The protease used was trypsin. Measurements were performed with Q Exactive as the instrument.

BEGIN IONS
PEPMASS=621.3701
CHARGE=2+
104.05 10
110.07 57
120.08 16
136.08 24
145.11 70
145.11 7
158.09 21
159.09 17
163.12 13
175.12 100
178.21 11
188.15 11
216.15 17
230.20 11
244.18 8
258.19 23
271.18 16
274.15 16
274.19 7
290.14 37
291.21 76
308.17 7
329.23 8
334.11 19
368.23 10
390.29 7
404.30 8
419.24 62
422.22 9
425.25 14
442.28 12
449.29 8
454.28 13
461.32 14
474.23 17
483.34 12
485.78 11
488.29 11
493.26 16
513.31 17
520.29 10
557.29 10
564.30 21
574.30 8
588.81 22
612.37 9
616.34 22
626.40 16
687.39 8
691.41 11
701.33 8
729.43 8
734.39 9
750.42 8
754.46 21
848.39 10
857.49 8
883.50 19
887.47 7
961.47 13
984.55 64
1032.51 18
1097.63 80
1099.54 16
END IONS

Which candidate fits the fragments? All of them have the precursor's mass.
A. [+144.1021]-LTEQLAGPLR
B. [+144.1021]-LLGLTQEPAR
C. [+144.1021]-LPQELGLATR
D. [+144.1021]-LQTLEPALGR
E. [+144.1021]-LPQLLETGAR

Best fit: A

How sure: 99%
Ion assignments: 175.12 y1 | 442.28 y4 | 513.31 y5 | 626.40 y6 | 754.46 y7 | 883.50 y8 | 984.55 y9 | 258.19 b1 | 488.29 b3 | 616.34 b4 | 729.43 b5 | 857.49 b7 | 158.09 y1-NH3 | 271.18 y2-NH3 | 368.23 y3-NH3 | 425.25 y4-NH3 | 230.20 a1 | 612.37 prec-H2O++ | 145.11 cleaved tag